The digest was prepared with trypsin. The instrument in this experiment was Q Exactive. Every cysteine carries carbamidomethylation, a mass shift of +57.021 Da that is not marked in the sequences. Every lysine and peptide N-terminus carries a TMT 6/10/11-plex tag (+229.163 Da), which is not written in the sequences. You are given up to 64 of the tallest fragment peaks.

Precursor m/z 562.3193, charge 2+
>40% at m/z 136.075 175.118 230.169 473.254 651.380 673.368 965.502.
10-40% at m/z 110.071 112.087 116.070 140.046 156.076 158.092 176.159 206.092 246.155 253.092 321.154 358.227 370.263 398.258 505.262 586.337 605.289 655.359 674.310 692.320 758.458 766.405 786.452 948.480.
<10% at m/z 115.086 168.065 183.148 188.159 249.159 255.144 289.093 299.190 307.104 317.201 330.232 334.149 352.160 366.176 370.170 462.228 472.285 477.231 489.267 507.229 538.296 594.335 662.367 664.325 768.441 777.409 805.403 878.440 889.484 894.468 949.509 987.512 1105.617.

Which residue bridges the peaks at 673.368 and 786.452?
Here the gap is 113.084, a match for leucine or isoleucine (L/I) with its residue mass of 113.084.

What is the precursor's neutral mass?
M = (m/z − 1.00728) × 2 = 1122.624 Da.

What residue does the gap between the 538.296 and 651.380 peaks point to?
Spacing 113.084 -> leucine or isoleucine (L/I), residue mass 113.084.

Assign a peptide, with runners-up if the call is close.
QDLSLYR
Reliability: 0.99
Also possible: n/a

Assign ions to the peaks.
imm R-NH3 112.087, imm Y 136.075, y1-NH3 158.092, y1 175.118, cleaved tag 230.169, y2-NH3 321.154, a1 330.232, b1 358.227, b2 473.254, y4 538.296, b3 586.337, y5 651.380, b4-H2O 655.359, b4 673.368, a5 758.458, y6 766.405, b5-H2O 768.441, b5 786.452, b6 949.509